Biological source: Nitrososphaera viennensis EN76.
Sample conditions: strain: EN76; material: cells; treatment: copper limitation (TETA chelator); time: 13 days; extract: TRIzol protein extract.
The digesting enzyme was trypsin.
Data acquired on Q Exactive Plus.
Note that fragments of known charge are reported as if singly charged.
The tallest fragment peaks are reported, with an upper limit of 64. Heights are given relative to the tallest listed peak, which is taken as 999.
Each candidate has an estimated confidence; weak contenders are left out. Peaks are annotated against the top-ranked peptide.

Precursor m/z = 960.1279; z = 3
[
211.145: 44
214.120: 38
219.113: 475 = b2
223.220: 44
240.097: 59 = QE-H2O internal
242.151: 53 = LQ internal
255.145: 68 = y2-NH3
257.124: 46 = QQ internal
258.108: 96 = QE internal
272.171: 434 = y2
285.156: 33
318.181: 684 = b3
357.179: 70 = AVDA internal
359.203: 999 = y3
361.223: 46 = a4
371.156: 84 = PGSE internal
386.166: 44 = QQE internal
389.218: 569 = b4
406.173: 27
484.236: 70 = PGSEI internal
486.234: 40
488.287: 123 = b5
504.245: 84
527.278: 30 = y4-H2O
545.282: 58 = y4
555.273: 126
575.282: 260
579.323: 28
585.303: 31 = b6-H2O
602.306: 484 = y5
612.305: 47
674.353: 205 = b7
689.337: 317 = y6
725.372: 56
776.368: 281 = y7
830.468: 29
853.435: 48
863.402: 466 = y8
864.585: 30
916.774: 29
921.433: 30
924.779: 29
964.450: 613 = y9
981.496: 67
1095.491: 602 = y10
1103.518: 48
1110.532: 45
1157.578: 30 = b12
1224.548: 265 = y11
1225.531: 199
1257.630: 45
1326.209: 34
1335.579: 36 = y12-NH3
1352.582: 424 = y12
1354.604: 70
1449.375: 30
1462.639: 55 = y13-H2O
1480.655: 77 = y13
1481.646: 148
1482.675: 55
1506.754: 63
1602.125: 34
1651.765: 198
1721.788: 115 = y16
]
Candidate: AFVAVDAPGSEIAGLQQEMTSSSGWSPR, 99%
Formula: C124H192N34O43S
Calculated mass: 2877.3603 Da
Precursor error: +0.5 ppm
Share of listed intensity explained: 80%
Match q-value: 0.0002
Taxon: Nitrososphaera viennensis
Observed mass: 2877.362 Da